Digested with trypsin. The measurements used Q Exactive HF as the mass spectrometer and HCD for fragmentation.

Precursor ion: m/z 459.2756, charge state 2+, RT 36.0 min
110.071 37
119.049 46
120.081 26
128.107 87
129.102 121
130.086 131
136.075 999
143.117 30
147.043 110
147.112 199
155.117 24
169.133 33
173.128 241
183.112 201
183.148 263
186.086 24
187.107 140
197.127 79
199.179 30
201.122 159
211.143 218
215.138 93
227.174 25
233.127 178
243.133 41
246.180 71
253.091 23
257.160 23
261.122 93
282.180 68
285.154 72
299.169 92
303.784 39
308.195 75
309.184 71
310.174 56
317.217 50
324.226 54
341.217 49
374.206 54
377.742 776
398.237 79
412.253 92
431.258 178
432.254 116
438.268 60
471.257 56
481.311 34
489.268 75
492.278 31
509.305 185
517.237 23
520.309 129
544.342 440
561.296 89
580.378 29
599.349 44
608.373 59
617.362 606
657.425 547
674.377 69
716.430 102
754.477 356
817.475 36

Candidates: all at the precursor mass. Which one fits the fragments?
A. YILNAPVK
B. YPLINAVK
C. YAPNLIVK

Option: B; peptide: YPLINAVK. The b and y ion matches total 4 for A, 10 for B and 4 for C.

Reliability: 0.99
Identified fragments: 129.102 [y(1)-H2O+]; 130.086 [y(1)-NH3+]; 136.075 [imm(Y)]; 147.112 [y(1)+]; 183.148 [internal-PL-CO]; 186.086 [internal-NA]; 199.179 [internal-LI-CO]; 211.143 [internal-PL]; 227.174 [internal-LI]; 233.127 [a(2)+]; 246.180 [y(2)+]; 261.122 [b(2)+]; 285.154 [internal-NAV]; 299.169 [internal-INA]; 317.217 [y(3)+]; 324.226 [internal-PLI]; 341.217 [internal-LIN]; 374.206 [b(3)+]; 377.742 [y(7)++]; 398.237 [internal-INAV]; 412.253 [internal-LINA]; 431.258 [y(4)+]; 438.268 [internal-PLIN]; 509.305 [internal-PLINA]; 544.342 [y(5)+]; 608.373 [internal-PLINAV]; 657.425 [y(6)+]; 754.477 [y(7)+]